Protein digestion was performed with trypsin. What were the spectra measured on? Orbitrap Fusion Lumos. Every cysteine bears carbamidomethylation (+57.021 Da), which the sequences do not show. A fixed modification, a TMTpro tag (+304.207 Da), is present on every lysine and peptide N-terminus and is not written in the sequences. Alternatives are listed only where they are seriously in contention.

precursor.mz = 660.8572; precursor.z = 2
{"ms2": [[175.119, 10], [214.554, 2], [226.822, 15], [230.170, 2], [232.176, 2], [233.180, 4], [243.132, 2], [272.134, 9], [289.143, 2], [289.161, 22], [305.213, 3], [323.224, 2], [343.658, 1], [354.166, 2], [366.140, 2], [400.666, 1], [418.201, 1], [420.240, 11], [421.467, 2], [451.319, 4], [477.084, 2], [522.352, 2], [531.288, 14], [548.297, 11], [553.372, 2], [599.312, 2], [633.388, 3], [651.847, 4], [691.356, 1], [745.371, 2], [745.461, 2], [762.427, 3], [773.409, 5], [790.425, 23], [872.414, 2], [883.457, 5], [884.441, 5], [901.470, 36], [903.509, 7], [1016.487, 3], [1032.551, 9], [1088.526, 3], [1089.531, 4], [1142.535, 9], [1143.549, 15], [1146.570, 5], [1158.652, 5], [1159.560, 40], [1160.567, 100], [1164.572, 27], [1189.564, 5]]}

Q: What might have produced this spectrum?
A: DQLELENR (prob. 0.99)

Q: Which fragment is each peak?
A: y7 901.470 | b4 790.425 | y2 289.161 | y4 531.288 | b2 548.297 | b1 420.240 | y1 175.119 | b6 1032.551 | y2-NH3 272.134 | b5 903.509 | y7-H2O 883.457 | y7-NH3 884.441 | y6 773.409 | prec-H2O++ 651.847 | a3 633.388 | cleaved tag 305.213 | a4 762.427 | y3 418.201

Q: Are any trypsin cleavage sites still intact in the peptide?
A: No, none.

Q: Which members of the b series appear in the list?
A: b1, b2, b4, b5 and b6.

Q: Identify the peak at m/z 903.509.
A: m/z: 903.509 | Ion: b5 | Description: the first 5 residues (DQLEL), charge 1+